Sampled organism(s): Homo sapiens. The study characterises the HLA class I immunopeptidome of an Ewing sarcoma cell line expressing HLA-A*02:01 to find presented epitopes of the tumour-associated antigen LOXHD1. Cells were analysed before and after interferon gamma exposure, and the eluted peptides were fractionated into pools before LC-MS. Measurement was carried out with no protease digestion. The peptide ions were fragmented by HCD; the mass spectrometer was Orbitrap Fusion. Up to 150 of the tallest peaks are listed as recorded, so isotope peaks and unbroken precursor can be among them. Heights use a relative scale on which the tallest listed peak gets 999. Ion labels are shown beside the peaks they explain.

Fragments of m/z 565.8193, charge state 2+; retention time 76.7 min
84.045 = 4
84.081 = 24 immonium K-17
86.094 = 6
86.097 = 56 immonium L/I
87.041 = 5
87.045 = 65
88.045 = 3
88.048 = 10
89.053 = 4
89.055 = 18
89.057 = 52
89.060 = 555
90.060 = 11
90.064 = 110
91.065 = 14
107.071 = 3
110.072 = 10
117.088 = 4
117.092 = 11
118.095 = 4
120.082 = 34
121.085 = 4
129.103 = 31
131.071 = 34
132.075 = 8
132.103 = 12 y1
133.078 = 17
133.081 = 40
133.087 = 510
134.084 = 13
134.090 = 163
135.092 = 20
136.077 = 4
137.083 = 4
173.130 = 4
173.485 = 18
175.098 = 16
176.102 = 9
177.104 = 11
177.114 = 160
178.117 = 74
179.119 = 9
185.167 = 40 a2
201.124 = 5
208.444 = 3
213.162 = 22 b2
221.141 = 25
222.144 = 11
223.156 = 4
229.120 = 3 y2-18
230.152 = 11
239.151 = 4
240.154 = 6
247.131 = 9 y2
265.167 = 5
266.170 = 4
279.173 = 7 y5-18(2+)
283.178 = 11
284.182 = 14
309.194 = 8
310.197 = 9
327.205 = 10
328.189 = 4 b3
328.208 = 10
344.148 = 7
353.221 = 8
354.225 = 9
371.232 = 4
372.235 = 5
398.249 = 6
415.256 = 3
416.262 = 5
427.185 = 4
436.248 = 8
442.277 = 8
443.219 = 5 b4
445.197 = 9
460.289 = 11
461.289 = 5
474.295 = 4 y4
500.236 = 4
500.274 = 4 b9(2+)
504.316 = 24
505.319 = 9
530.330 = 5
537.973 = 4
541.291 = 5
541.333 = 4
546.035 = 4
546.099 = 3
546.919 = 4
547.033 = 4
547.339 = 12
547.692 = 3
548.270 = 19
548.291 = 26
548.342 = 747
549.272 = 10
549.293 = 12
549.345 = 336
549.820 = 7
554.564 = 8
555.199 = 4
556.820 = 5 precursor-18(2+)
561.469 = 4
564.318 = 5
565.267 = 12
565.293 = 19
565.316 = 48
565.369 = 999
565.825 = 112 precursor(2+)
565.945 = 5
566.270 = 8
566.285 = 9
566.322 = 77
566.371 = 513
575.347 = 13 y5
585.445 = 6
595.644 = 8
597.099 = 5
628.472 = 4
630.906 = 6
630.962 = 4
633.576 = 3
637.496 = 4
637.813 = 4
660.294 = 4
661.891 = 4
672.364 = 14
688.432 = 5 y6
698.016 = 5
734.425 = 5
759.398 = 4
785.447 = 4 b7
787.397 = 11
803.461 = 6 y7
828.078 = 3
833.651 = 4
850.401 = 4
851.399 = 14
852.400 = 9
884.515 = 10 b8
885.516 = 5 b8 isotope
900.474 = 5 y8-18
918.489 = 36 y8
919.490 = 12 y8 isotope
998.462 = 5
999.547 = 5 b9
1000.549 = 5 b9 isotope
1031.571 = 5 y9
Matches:
- VLDDLTKVDL - strong, 90%
PTMs: none
Formula: C50H87N11O18
Precursor mass error: +0.9 ppm
Explained intensity: 7%
Bond coverage: 9 of 9
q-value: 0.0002
From protein: E3 ubiquitin-protein ligase listerin (LTN1, O94822)
Location: 701-710
Species: Homo sapiens
Order taken from the database: none